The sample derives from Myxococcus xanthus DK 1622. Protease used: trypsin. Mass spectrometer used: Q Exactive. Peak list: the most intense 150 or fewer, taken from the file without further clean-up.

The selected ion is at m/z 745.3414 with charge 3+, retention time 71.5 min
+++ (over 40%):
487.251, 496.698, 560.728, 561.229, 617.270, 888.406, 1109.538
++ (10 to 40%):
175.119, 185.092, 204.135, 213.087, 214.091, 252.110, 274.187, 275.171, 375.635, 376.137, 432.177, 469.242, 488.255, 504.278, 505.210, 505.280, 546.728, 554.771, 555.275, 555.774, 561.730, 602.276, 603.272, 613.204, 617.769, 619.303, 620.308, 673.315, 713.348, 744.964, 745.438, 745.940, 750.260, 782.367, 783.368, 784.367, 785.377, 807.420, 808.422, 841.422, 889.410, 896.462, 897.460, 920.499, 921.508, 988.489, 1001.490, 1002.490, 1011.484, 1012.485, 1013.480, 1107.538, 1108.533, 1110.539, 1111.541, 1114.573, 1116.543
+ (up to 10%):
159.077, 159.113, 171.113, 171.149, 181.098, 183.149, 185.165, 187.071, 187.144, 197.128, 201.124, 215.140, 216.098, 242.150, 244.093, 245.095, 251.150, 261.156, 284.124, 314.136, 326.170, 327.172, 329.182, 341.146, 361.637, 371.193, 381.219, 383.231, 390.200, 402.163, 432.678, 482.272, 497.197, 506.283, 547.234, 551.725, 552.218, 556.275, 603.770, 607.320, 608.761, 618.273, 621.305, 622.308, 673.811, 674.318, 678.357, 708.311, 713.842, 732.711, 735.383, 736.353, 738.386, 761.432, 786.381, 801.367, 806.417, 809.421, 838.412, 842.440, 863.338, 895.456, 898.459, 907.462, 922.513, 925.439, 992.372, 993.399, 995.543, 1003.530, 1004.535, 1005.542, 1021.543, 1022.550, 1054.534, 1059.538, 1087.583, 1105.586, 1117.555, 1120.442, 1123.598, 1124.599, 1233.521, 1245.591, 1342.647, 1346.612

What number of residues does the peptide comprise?
Its length is 20 residues.

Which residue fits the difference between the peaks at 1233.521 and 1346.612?
The residue mass of leucine or isoleucine (L/I) is 113.084, which matches the gap of 113.091.

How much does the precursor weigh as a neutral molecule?
Take the m/z, subtract 1.00728, multiply what remains by 3, and you get 2233.002 Da.

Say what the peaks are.
159.077 = int. AD-CO | 185.092 = int. DP-CO | 187.071 = int. AD | 201.124 = int. LS | 204.135 = y2 | 213.087 = int. DP | 214.091 = int. DP+i | 216.098 = int. SQ | 242.150 = int. QL | 244.093 = int. DAG | 251.150 = int. HL | 252.110 = b2 | 275.171 = y3 | 284.124 = int. ADP | 329.182 = int. LSQ | 341.146 = int. PDAG | 371.193 = int. LEQ | 375.635 = b6²⁺ | 376.137 = b6²⁺+i | 390.200 = y4 | 402.163 = int. SQAD | 432.177 = b7²⁺ | 432.678 = b7²⁺+i | 469.242 = y5-H2O | 487.251 = y5 | 488.255 = y5+i | 496.698 = b8²⁺ | 497.197 = b8²⁺+i | 551.725 = b9-H2O²⁺ | 552.218 = b9-NH3²⁺ | 560.728 = b9²⁺ | 561.229 = b9²⁺+i | 561.730 = b9²⁺+2i | 602.276 = y6 | 608.761 = b10-NH3²⁺ | 613.204 = b5 | 617.270 = b10²⁺ | 617.769 = b10²⁺+i | 618.273 = b10²⁺+2i | 673.315 = y7 | 674.318 = y7+i | 750.260 = b6 | 783.368 = y8-H2O | 801.367 = y8 | 863.338 = b7 | 888.406 = y9 | 889.410 = y9+i | 925.439 = y17-H2O²⁺ | 1001.490 = y10 | 1002.490 = y10+i | 1114.573 = y11 | 1120.442 = b9 | 1233.521 = b10 | 1346.612 = b11

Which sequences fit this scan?
HNDMDHLEQLLSQADPDAGK
Certainty: 99%
Runners-up: none found

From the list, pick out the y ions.
y2, y3, y4, y5, y6, y7, y8, y9, y10 and y11.

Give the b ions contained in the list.
b2, b5, b6, b7, b8, b9, b10 and b11.

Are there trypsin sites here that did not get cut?
Missed cleavages: none.

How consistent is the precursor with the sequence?
Error -2.1 ppm vs. calculated m/z 745.3429.